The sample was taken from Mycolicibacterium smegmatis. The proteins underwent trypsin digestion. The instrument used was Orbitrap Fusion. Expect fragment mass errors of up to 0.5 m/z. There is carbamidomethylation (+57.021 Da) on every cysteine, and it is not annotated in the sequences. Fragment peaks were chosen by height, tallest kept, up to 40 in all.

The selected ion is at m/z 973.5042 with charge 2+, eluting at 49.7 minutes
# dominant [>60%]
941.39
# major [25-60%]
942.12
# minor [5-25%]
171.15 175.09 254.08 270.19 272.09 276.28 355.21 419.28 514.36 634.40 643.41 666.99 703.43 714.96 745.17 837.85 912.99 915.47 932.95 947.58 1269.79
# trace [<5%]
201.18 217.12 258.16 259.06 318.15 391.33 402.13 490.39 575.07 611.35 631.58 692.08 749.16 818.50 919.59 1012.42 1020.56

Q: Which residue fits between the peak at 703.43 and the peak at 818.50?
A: The peaks are 115.07 apart, matching aspartate (D) with residue mass 115.03.

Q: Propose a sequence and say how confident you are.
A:
1. VTAM[Oxidation]VPVVLSDDAETARR	high

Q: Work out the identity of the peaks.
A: {"175.09": "y1", "703.43": "y6", "818.50": "y7", "1020.56": "y9", "714.96": "y13++", "837.85": "y15++", "201.18": "b2", "272.09": "b3", "419.28": "b4", "254.08": "b3-H2O", "391.33": "a4", "490.39": "a5"}